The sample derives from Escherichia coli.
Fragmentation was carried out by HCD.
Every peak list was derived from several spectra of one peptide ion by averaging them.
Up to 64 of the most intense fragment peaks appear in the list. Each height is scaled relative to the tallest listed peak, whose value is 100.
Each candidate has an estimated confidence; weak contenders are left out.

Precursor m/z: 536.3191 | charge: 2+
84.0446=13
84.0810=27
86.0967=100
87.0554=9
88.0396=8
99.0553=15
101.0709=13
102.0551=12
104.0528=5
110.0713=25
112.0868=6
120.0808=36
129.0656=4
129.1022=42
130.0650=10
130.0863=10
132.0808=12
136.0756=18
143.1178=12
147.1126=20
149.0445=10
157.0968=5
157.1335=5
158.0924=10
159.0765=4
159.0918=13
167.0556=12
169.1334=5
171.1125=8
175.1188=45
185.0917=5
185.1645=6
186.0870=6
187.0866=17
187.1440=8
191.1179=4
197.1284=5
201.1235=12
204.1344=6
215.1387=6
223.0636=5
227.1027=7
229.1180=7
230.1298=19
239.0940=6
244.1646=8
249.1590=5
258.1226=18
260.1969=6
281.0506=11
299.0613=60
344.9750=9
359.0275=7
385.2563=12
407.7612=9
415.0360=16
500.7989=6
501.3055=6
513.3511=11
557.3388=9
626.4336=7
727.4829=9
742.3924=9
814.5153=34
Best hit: AWSTIKPIR
Estimated confidence: near certain
Could also be: none in contention
Mods: none | Molecular formula: C50H82N14O12 | Theoretical neutral mass: 1070.6237 Da | Intensity explained: 37% | Bond coverage: 7 of 8 | Organism: Escherichia coli | Residues the ladder does not order: P7-I8
Peak labels: 84.0810 (imm. K-17), 86.0967 (imm. L/I), 112.0868 (imm. R-17), 158.0924 (y1-17), 159.0918 (imm. W), 175.1188 (y1), 230.1298 (a2), 258.1226 (b2), 385.2563 (y3), 407.7612 (y7^2), 500.7989 (y8^2), 501.3055 (y8^2 iso1), 513.3511 (y4), 626.4336 (y5), 727.4829 (y6), 814.5153 (y7)